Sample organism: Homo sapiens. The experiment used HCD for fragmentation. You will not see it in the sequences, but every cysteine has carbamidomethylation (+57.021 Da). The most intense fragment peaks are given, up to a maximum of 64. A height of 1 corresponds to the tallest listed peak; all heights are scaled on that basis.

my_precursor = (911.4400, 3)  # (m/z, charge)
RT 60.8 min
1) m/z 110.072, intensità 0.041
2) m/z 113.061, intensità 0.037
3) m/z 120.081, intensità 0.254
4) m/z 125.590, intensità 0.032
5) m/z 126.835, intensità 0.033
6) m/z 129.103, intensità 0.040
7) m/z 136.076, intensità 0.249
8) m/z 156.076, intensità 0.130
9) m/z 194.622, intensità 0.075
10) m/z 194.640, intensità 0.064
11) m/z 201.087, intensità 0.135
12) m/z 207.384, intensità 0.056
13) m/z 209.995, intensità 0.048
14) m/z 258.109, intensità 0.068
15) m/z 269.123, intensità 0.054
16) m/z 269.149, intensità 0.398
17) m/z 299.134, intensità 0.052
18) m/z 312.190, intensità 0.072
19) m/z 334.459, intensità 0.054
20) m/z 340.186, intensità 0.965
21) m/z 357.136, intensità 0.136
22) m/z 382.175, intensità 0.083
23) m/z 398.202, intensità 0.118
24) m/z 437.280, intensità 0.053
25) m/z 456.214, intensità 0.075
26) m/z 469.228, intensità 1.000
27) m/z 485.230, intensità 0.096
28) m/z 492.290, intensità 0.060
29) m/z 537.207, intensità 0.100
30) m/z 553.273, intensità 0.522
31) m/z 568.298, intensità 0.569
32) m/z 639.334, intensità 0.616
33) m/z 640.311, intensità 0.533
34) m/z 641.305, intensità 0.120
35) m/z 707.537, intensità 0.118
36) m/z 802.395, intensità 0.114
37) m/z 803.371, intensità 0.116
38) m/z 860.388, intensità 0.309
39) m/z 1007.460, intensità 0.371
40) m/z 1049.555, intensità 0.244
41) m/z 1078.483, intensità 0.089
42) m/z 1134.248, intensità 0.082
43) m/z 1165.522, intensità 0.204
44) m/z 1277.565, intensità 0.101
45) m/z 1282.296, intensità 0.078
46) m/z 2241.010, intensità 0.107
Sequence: IVGAEVAYFVEFLQ(deam)SAFGYSPSNVH
Certainty: low
Alternative assignments: IVGAEVAYFVEFLQSAFGYSPSNVH picked at isotope +1, low
Either deamidation, or the instrument picked a heavier isotope.
Protein match: Pancreatic triacylglycerol lipase (PNLIP, P16233)
Protein's organism: Homo sapiens
Measured neutral mass: 2731.298 Da
What each peak is under the best match: 640.311 -> y6, 553.273 -> y5, 1007.460 -> y9, 860.388 -> y8, 120.081 -> Imm-F, 136.076 -> Imm-Y, 1049.555 -> b10, 1165.522 -> y11, 156.076 -> y1, 398.202 -> internal PSNV, 803.371 -> y7, 1277.565 -> y12-NH3, 1078.483 -> y10, 382.175 -> internal AYF, 456.214 -> y4, 258.109 -> internal GAE, 299.134 -> internal PSN, 110.072 -> Imm-H